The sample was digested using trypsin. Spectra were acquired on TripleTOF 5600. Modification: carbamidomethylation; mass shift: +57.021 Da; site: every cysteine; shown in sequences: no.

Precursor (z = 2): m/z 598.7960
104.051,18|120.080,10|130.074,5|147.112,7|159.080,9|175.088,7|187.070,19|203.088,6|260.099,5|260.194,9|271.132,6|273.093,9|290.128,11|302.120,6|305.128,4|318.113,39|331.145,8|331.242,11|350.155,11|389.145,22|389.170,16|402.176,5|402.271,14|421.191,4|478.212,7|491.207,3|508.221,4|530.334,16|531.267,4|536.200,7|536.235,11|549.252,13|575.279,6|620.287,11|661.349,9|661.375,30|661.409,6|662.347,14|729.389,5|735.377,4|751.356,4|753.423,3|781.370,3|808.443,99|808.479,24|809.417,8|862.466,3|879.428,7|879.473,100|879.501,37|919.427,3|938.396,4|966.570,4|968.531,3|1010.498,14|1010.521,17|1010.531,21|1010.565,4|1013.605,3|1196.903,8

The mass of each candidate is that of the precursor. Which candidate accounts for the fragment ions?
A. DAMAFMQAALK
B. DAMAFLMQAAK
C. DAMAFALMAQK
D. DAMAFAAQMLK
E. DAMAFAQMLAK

DAMAFMQAALK (A). Matching b and y ions: 11 for A, 8 for B, 8 for C, 9 for D and 8 for E.

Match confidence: 99%
Interpreted peaks: imm(M) (104.05); imm(F) (120.08); y1 (147.11); b2 (187.07); y2 (260.19); b3 (318.11); int. MQA (331.15); int. MAF (350.16); b4 (389.15); y4 (402.27); int. AMAF (421.19); int. AFMQ (478.21); y5 (530.33); y6 (661.38); y7 (808.44); y8-NH3 (862.47); y8 (879.47); y9 (1010.52)